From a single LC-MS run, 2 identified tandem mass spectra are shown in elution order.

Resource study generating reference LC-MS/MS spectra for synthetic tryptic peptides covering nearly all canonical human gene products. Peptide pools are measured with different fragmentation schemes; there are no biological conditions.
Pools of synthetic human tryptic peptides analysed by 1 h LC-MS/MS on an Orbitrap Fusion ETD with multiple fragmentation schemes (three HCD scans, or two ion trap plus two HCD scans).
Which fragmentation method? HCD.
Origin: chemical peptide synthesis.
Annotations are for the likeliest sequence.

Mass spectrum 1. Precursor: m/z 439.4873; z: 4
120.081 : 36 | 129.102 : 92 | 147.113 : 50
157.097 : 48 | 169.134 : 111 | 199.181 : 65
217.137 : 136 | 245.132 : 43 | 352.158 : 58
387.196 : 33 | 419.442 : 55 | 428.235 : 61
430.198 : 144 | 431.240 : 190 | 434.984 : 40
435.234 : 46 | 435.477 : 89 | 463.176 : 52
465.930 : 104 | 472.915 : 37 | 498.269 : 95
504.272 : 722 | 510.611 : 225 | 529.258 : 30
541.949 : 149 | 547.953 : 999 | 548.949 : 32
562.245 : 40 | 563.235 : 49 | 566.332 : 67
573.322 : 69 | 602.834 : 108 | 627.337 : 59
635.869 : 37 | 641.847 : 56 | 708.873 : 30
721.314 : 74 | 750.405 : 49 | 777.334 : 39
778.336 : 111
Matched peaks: {"147.113": "y1", "573.322": "y11 2+", "641.847": "y12 2+", "428.235": "y12 3+", "465.930": "y13 3+", "504.272": "y14 3+", "547.953": "y15 3+", "245.132": "b2", "129.102": "y1-H2O", "217.137": "a2", "434.984": "p-H2O 4+", "435.234": "p-NH3 4+", "120.081": "imm(F)"}
Likeliest peptide: LMDLHGKGPTGEKPFK
Assignment confidence: fairly high, 90%
Calculated monoisotopic mass: 1753.9185 Da
Intensity explained: 54%

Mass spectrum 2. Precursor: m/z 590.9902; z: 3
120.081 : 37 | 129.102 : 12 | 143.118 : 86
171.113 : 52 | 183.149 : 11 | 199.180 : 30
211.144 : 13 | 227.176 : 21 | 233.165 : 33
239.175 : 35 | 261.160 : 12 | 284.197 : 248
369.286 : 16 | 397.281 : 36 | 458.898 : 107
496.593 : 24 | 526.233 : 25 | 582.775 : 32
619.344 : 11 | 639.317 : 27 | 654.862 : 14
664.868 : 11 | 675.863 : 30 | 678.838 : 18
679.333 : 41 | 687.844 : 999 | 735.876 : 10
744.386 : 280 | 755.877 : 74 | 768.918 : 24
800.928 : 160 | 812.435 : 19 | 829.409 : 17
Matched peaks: {"526.233": "y9 2+", "582.775": "y10 2+", "639.317": "y11 2+", "687.844": "y12 2+", "744.386": "y13 2+", "496.593": "y13 3+", "800.928": "y14 2+", "171.113": "b2", "284.197": "b3", "397.281": "b4", "129.102": "y1-H2O", "678.838": "y12-H2O 2+", "679.333": "y12-NH3 2+", "735.876": "y13-NH3 2+", "143.118": "a2", "369.286": "a4", "183.149": "internal LP-CO", "199.180": "internal LI-CO", "211.144": "internal LP", "227.176": "internal LI"}
Likeliest peptide: GLILPLLGRENSNC(+57.02)SK
Assignment confidence: fairly high, 90%
Calculated monoisotopic mass: 1769.9458 Da
Intensity explained: 84%